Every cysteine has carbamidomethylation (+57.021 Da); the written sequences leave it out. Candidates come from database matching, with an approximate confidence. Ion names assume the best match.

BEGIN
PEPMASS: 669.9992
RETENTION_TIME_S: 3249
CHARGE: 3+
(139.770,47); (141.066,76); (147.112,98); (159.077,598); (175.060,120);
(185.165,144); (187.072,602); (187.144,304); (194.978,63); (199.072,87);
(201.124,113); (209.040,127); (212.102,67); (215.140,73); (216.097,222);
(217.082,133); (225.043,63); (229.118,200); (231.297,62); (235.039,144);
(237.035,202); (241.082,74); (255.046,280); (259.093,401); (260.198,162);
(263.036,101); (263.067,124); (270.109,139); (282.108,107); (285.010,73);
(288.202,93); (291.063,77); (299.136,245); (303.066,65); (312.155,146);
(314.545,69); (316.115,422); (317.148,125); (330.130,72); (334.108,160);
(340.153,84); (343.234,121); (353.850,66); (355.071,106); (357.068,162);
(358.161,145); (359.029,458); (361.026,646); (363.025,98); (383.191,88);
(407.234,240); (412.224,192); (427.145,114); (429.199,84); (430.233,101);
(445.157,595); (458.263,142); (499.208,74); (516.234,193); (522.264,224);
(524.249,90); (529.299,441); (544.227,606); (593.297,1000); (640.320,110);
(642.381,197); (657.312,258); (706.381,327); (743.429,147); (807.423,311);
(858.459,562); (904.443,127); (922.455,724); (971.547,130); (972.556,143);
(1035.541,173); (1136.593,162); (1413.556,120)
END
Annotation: y1 at 147.11 | a2 at 159.08 | b2 at 187.07 | internal TI-CO at 187.14 | internal DT-H2O at 199.07 | internal IS at 201.12 | internal TI at 215.14 | internal SQ at 216.10 | internal DT at 217.08 | internal EV at 229.12 | internal EE-H2O at 241.08 | internal EE at 259.09 | y2 at 260.20 | internal SQT-H2O at 299.14 | b3 at 316.12 | internal SQT at 317.15 | internal AEE at 330.13 | internal ADM(+15.99) at 334.11 | internal EEV-H2O at 340.15 | y3-CH4SO at 343.23 | internal EEV at 358.16 | y3 at 407.23 | b4-H2O at 427.15 | internal AEEV at 429.20 | internal ISQT at 430.23 | b4 at 445.16 | y4-CH4SO at 458.26 | a5 at 516.23 | y4 at 522.26 | y5-CH4SO at 529.30 | b5 at 544.23 | y5 at 593.30 | y6-CH4SO at 642.38 | b6 at 657.31 | y6 at 706.38 | y7-CH4SO at 743.43 | y7 at 807.42 | y8-CH4SO at 858.46 | y8-H2O at 904.44 | y8 at 922.46 | y9-CH4SO at 971.55 | y9-CH4SO isotope at 972.56 | y9 at 1035.54 | y10 at 1136.59
Proposed peptide: DAEEVISQTIDTIADM(+15.99)IK, probability 0.99
Modifications: oxidation on M16
Molecular formula: C84H142N20O34S
Error: +2.0 ppm
Intensity explained: 71%
Cleavages seen: 15 of 17
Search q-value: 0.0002
Protein's organism: Sus scrofa
Measured neutral mass: 2006.976 Da
Order not fixed by the main ion series: D1-A2, S7-Q8

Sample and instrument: The origin of the sample is Sus scrofa domesticus. Sample details: material: decellularized heart extracellular matrix hydrogel. Digested with trypsin. Note that the data were acquired on Q Exactive HF with HCD fragmentation.